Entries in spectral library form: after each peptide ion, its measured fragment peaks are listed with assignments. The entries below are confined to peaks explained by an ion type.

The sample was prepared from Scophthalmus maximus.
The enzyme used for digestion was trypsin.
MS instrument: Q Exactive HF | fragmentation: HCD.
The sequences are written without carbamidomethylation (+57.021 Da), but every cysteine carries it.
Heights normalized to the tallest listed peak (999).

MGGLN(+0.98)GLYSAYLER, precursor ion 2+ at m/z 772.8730
• 136.076 — 242 <Imm-Y>;
• 143.119 — 99 <int GL-CO>;
• 171.114 — 65 <int GL>;
• 175.119 — 190 <y1>;
• 189.069 — 117 <b2>;
• 201.125 — 86 <int LN(+0.98)-CO>;
• 228.134 — 54 <int GGL>;
• 229.119 — 51 <int LN(+0.98)>;
• 246.091 — 403 <b3>;
• 286.138 — 118 <int GLN(+0.98)>;
• 343.160 — 136 <int GGLN(+0.98)>;
• 417.250 — 79 <y3>;
• 474.208 — 111 <b5>;
• 513.209 — 50 <b6-H2O>;
• 580.316 — 115 <y4>;
• 651.346 — 130 <y5>;
• 738.379 — 524 <y6>;
• 901.443 — 999 <y7>;
• 1014.530 — 184 <y8>;
• 1071.547 — 638 <y9>;
• 1186.573 — 676 <y10>;
• 1299.661 — 72 <y11>;
• 1356.691 — 86 <y12>
ID confidence: near certain, 99%